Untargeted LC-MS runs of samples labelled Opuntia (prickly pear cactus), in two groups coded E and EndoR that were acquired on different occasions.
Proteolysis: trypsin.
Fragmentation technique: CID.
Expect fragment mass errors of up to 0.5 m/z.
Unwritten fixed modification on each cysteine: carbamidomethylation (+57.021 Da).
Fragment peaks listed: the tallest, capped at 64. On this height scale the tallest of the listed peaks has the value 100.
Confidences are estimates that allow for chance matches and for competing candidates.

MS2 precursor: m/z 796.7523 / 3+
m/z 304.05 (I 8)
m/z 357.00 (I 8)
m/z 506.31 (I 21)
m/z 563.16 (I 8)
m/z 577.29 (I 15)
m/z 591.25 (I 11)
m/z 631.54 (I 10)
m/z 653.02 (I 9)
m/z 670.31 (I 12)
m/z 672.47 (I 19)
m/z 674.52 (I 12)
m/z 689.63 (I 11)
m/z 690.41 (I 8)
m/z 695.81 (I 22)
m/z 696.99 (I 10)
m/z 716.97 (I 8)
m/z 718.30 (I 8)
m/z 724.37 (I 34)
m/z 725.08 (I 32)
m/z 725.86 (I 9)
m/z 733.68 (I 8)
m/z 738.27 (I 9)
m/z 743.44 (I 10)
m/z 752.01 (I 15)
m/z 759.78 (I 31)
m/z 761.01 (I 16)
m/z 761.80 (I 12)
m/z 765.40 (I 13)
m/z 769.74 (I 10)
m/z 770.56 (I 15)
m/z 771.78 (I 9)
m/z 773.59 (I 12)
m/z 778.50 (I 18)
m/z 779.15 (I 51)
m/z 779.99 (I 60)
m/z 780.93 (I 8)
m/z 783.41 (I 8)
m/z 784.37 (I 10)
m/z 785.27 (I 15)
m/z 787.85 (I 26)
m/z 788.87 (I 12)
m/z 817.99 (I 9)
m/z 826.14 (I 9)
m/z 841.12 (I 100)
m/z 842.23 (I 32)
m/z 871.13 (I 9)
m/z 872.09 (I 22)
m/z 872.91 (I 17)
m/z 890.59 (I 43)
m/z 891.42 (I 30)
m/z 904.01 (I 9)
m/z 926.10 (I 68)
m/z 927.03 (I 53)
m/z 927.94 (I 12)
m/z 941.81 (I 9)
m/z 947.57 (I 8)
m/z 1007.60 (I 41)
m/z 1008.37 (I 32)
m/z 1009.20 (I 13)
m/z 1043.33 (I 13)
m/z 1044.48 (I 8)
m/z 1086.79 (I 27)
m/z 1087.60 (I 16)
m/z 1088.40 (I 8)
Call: SESAYAVYQQHLANRPVSVLR
Conf.: high, 99%
Modifications: none; Precursor mass error: +0.2 ppm; Share of listed intensity explained: 34%; Backbone bonds with an ion: 11 of 20; Measured neutral mass: 2387.235 Da; Stretches of unproven order: S1-E2, A13-R15, P16-R21
Peak identities: 304.05 (b3), 357.00 (b4-18), 563.16 (y10(2+)), 591.25 (b6-18), 631.54 (y11(2+)), 670.31 (y6), 689.63 (b12(2+)), 725.08 (b13(2+) or y19(3+)), 759.78 (y13(2+)), 841.12 (y14(2+)), 890.59 (y15(2+)), 926.10 (y16(2+)), 1007.60 (y17(2+)), 1043.33 (y18(2+)), 1086.79 (y19(2+))